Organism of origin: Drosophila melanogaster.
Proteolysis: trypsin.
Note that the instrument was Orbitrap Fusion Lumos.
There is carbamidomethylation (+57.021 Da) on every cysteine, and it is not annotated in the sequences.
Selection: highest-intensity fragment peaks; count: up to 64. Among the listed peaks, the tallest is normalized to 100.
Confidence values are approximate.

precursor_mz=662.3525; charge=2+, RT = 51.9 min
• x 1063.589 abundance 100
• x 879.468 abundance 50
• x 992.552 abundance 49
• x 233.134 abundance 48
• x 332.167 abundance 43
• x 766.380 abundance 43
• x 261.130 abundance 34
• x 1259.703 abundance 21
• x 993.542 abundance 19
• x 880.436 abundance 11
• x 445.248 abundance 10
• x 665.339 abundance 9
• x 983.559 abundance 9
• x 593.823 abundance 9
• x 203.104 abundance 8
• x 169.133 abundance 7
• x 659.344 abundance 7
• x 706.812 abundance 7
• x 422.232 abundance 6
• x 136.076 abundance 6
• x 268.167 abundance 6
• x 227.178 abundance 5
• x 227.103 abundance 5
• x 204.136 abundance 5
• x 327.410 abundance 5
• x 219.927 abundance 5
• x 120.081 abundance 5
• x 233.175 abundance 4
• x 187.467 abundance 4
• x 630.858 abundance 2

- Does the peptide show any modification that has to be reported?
  Yes, as follows: oxidation on M1.

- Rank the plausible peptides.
  M[Oxidation]IAILTENFAGK
Est. probability: 99%

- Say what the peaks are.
  204.136 is y2 | 665.339 is y6 | 766.380 is y7 | 879.468 is y8 | 992.552 is y9 | 1063.589 is y10 | 261.130 is b2 | 332.167 is b3 | 445.248 is b4 | 268.167 is b3-CH4SO | 233.134 is a2 | 227.178 is internal IL | 120.081 is F immonium